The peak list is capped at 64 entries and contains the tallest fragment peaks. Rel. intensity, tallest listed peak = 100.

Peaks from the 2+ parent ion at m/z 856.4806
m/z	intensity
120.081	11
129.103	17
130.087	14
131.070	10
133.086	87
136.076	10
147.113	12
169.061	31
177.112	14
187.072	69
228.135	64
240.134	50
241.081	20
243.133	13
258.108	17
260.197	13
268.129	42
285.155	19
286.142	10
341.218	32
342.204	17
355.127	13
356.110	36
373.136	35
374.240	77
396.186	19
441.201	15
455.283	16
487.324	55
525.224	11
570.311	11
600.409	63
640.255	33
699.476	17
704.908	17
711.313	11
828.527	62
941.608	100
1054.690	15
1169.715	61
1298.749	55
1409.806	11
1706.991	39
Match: EGVQEDILEVLLNLK
Posterior probability: 99%
Other candidates: none
PTMs: none
Theoretical neutral mass: 1710.9404 Da
Precursor error: +3.7 ppm
Explained intensity: 75%
Bonds covered: 13 of 14
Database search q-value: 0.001
Observed mass: 1710.947 Da
Order not fixed by the main ion series: E1-G2
What each peak is:
120.081	11	?
129.103	17	y1-H2O
130.087	14	y1-NH3
131.070	10	?
133.086	87	?
136.076	10	?
147.113	12	y1
169.061	31	b2-H2O
177.112	14	?
187.072	69	b2
228.135	64	int. VQ
240.134	50	?
241.081	20	?
243.133	13	int. LE
258.108	17	int. QE
260.197	13	y2
268.129	42	b3-H2O
285.155	19	int. GVQ
286.142	10	b3
341.218	32	int. LLN
342.204	17	int. DIL
355.127	13	int. QED-H2O
356.110	36	?
373.136	35	int. QED
374.240	77	y3
396.186	19	b4-H2O
441.201	15	?
455.283	16	?
487.324	55	y4
525.224	11	b5-H2O
570.311	11	?
600.409	63	y5
640.255	33	b6-H2O
699.476	17	y6
704.908	17	y12-H2O++
711.313	11	?
828.527	62	y7
941.608	100	y8
1054.690	15	y9
1169.715	61	y10
1298.749	55	y11
1409.806	11	y12-NH3
1706.991	39	?

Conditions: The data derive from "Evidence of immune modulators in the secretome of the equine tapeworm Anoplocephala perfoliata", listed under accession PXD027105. Adult equine tapeworms were maintained in vitro and their secretome was fractionated by size exclusion chromatography into extracellular vesicles (EVs) and EV-depleted excretory-secretory products (ESP). Proteomics profiled whole EVs, trypsin-shaved EV surface proteins and EV-depleted ESP to identify putative immune modulators, searched against a new de novo transcriptome. Sample details: organism: Anoplocephala perfoliata; material: excretory-secretory products (culture supernatant of adult worms); medium: supplemented DMEM; time: 5 h in vitro maintenance. The digesting enzyme was trypsin. Measured on Q Exactive HF.